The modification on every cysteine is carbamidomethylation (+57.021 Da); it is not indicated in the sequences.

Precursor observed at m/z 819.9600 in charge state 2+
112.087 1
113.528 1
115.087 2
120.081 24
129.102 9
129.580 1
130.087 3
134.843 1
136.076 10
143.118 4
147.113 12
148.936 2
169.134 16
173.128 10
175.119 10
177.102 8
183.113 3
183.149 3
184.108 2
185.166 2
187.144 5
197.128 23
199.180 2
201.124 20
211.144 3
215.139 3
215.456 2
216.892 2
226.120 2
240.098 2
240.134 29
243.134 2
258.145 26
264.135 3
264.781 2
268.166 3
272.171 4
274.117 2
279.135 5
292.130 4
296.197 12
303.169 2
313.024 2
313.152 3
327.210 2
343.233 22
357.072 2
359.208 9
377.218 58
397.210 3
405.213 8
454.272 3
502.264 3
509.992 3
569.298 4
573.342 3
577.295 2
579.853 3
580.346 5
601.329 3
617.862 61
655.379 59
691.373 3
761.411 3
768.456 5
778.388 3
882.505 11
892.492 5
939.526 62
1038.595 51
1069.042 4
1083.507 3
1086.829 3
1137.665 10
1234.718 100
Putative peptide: LSGFPVVGNLPSQPVK [90%]
Modifications: none
Chemical formula: C76H123N19O21
Monoisotopic mass: 1637.9141 Da
Matched intensity: 83%
From protein: Vasculin (GPBP1, Q86WP2)
Residues the ladder does not order: L1-S2, P11-Q13, P14-V15
Annotated peaks: 1234.718 y12, 939.526 y9, 617.862 y12^2+, 655.379 y6, 377.218 a4, 1038.595 y10, 240.134 b3-18, 258.145 b3, 120.081 Imm-F, 197.128 int PV, 343.233 y3, 201.124 b2, 169.134 int PV-28, 147.113 y1, 296.197 int PVV, 882.505 y8, 1137.665 y11, 173.128 a2, 129.102 y1-18, 405.213 b4, 580.346 int PVVGNL, 768.456 y7, 292.130 int SGF, 313.152 int PSQ, 183.149 int LP-28, 183.113 b2-18, 573.342 a6, 502.264 b5, 601.329 b6, 211.144 int LP, 130.087 y1-17, 274.117 int SGF-18, 226.120 int QP

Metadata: The biological source of the sample is Homo sapiens. The method of fragmentation was HCD.